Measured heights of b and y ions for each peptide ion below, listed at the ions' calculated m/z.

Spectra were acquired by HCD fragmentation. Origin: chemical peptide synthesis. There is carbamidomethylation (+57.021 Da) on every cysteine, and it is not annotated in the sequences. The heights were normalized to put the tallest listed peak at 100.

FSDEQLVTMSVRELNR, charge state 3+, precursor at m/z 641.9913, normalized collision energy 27
175.119	6	y1+
235.108	17	b2+
350.135	7	b3+
437.249	2	y7++
479.177	7	b4+
502.769	7	y8++
553.293	28	y9++
602.827	48	y10++
607.236	6	b5+
659.369	57	y11++
720.320	4	b6+
723.398	52	y12++
787.920	33	y13++
845.433	100	y14++
888.949	67	y15++

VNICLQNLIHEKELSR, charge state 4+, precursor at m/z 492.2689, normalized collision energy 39
175.119	47	y1+
214.119	83	b2+
262.151	16	y2+
300.163	4	y7+++
327.203	30	b3+
375.235	32	y3+
449.741	94	y7++
487.233	14	b4+
504.278	30	y4+
506.283	21	y8++
562.825	12	y9++
600.317	3	b5+
619.846	23	y10++
632.373	66	y5+
667.848	4	b11++
683.875	10	y11++
731.895	3	b12++
740.418	8	y12++
761.415	87	y6+
820.433	12	y13++
898.474	100	y7+
1011.558	33	y8+
1124.642	11	y9+
1238.685	10	y10+

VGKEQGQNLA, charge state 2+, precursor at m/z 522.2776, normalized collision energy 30
157.097	15	b2+
203.139	36	y2+
285.192	7	b3+
317.182	8	y3+
364.190	9	b7++
414.235	20	b4+
421.212	97	b8++
477.754	55	b9++
542.293	23	b5+
599.315	9	b6+
727.373	31	b7+
841.416	100	b8+
887.458	10	y8+
944.480	25	y9+

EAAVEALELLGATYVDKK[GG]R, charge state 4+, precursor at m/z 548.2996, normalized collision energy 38
175.119	10	y1+
201.087	11	b2+
272.124	11	b3+
330.693	1	y4++
371.193	12	b4+
380.227	7	y5++
417.257	8	y2+
461.759	21	y6++
500.235	8	b5+
512.283	26	y7++
545.352	31	y3+
547.801	18	y8++
571.272	19	b6+
576.312	100	y9++
632.854	42	y10++
660.379	42	y4+
684.356	9	b7+
689.396	11	y11++
753.917	7	y12++
759.447	36	y5+
813.399	7	b8+
922.510	21	y6+
1023.558	12	y7+
1094.595	4	y8+
1151.617	13	y9+
1264.701	2	y10+

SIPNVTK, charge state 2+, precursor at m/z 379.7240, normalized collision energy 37
147.113	41	y1+
201.123	36	b2+
248.160	100	y2+
279.666	21	y5++
347.229	54	y3+
412.219	26	b4+
461.272	52	y4+
558.325	93	y5+

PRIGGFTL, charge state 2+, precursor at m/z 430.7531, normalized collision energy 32
132.102	55	y1+
233.150	33	y2+
254.161	17	b2+
314.682	3	b6++
365.206	4	b7++
367.245	2	b3+
424.267	5	b4+
481.288	48	b5+
628.357	100	b6+
729.404	20	b7+
763.446	2	y7+

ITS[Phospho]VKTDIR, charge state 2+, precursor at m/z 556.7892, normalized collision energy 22
175.119	2	y1+
215.139	1	b2+
288.203	100	y2+
366.224	1	y6++
382.137	2	b3+
449.723	10	y7++
500.247	8	y8++
504.278	5	y4+
609.301	1	b5+
632.373	6	y5+
731.441	5	y6+
825.375	77	b7+
898.439	2	y7+